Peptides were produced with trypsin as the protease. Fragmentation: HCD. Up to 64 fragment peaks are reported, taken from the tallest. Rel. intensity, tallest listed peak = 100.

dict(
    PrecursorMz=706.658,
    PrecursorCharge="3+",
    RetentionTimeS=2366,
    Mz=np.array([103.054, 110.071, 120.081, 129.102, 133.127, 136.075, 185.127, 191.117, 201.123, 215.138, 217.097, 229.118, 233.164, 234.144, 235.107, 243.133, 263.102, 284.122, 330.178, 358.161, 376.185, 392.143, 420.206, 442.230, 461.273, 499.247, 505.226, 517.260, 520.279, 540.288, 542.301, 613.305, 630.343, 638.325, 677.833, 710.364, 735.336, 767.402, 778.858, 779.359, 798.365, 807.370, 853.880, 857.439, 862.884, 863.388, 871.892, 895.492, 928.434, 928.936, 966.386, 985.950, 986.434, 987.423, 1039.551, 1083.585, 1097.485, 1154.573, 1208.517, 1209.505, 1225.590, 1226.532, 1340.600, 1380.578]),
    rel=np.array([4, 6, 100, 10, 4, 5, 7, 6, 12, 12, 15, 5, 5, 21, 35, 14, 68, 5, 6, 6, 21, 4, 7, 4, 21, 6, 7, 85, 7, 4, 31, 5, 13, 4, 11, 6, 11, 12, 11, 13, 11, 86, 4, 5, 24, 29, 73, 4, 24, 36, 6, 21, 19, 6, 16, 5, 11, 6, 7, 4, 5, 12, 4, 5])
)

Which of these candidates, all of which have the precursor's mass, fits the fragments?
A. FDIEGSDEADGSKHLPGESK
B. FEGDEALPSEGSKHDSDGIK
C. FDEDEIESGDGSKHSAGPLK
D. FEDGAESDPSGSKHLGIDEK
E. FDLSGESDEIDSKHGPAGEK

FDIEGSDEADGSKHLPGESK, choice A. b and y ions matched: 21 for A, 2 for B, 5 for C, 6 for D and 8 for E.

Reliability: 0.99
Marked peaks: {"110.071": "H immonium", "120.081": "F immonium", "129.102": "y1-H2O", "201.123": "int(DI-CO)", "215.138": "int(IE-CO)", "229.118": "int(DI)", "234.144": "y2", "235.107": "a2", "243.133": "int(IE)", "263.102": "b2", "284.122": "int(PGE)", "358.161": "int(DIE)", "376.185": "b3", "420.206": "y4", "499.247": "y5-H2O", "505.226": "b4", "517.260": "y5", "520.279": "y10++", "613.305": "y12++", "630.343": "y6", "677.833": "y13++", "735.336": "y14++", "767.402": "y7", "778.858": "y15++", "779.359": "y15++ isotope", "798.365": "y16-H2O++", "807.370": "y16++", "862.884": "y17-H2O++", "863.388": "y17-NH3++", "871.892": "y17++", "895.492": "y8", "928.434": "y18++", "928.936": "y18++ isotope", "985.950": "y19++", "986.434": "b19++", "1039.551": "y10", "1154.573": "y11"}